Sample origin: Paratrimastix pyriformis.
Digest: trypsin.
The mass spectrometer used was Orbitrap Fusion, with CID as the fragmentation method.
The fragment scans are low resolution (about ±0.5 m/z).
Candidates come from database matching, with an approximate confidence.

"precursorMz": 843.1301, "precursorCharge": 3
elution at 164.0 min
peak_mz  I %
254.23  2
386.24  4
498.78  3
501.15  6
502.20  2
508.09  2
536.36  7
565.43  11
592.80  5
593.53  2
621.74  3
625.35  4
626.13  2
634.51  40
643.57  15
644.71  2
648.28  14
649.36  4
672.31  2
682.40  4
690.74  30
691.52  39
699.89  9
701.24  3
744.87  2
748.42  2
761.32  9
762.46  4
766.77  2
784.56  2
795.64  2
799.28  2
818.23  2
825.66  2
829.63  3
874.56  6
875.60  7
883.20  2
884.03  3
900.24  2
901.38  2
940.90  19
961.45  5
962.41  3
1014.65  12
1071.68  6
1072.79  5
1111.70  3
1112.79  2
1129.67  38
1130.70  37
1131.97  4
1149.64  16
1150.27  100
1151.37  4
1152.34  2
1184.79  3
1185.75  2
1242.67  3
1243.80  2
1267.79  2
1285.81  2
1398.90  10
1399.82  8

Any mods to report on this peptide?
Yes (a TMT 6/10/11-plex tag on the N-terminus).

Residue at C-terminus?
Asparagine, written N.

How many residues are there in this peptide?
21 amino acid residues.

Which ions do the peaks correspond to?
386.24 (y3 +RPN); 501.15 (y4 +D); 648.28 (y5 +F); 761.32 (y6 +L); 874.56 (y7 +L); 961.45 (y8 +S); 1129.67 (y10 +PA); 565.43 (y10++); 1242.67 (y11 +L); 901.38 (b6); 1184.79 (b9 +LGL); 1285.81 (b10 +T); 643.57 (b10++); 1398.90 (b11 +L); 699.89 (b11++); 884.03 (b15++); 940.90 (b16++ +L); 1149.64 (b19++ +FDR); 1111.70 (y10-H2O); 682.40 (b4-NH3); 1267.79 (b10-H2O); 634.51 (b10-H2O++); 690.74 (b11-H2O++); 502.20 (y4 isotope); 649.36 (y5 isotope); 762.46 (y6 isotope); 962.41 (y8 isotope); 1112.79 (y10-H2O isotope); 1185.75 (b9 isotope); 1243.80 (y11 isotope); 1399.82 (b11 isotope)

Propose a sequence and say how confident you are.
{"[TMT6plex]-NQLNDSLGLTLPASLLFDRPN": 0.99}

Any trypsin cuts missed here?
Zero missed sites.

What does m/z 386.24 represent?
What appears at m/z 386.24 is y3, namely the last 3 residues (RPN), charge 1+.

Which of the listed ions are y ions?
y3, y4, y5, y6, y7, y8, y10 and y11.

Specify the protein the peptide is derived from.
Narbonolide/10-deoxymethynolide synthase PikA1 (PAPYR_8948, A0ABQ8U9J5), residues 9199 to 9219.